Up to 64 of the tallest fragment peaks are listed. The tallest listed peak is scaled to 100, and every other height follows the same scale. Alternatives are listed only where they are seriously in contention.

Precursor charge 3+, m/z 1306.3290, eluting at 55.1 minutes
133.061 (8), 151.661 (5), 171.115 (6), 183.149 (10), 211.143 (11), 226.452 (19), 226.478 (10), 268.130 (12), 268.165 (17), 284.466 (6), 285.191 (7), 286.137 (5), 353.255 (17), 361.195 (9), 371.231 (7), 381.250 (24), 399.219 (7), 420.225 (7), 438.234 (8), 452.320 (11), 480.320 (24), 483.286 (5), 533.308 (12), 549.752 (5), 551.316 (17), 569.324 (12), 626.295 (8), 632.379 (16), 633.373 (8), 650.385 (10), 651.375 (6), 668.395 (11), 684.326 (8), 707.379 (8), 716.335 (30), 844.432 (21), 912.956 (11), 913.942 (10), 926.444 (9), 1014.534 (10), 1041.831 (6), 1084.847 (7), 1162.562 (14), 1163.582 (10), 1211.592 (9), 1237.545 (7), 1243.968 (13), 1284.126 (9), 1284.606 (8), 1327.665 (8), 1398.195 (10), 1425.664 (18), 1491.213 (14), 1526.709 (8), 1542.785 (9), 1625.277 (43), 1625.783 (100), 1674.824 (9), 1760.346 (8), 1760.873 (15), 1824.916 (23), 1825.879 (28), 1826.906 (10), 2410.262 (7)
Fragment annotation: 361.195 [y2 +WR] | 716.335 [y5 +PEE] | 844.432 [y6 +K] | 1014.534 [y8 +AV] | 1824.916 [y16] | 912.956 [y16++] | 1162.562 [y21++] | 1625.277 [y30++] | 1674.824 [y31++ +V] | 286.137 [b3 +STP] | 399.219 [b4 +I] | 569.324 [b6 +GI] | 668.395 [b7 +V] | 268.130 [b3-H2O] | 438.234 [b5-H2O] | 551.316 [b6-H2O] | 650.385 [b7-H2O] | 268.165 [PIG internal] | 381.250 [PIGI internal] | 1625.783 [y30++ isotope]
Shortlist: {"STPIGIVPTAADLDLEGLDVDPADVDEALAVKPEEWR": "90%"}
Elemental formula: C173H274N42O61
Precursor neutral mass: 3915.965 Da
Order taken from the database: S1-P3, G5-I6, P8-E16, G17-D21, P22-L29, A30-V31, P33-E35, W36-R37

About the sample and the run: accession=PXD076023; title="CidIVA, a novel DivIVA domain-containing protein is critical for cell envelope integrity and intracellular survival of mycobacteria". Conditions of this sample: organism: Mycobacterium smegmatis; material: cell lysate immunoprecipitate; treatment: anti-FLAG pull-down; time: 12 h growth. The proteins had been digested by trypsin. Mass spectrometer: orbitrap. Fragmentation method: HCD.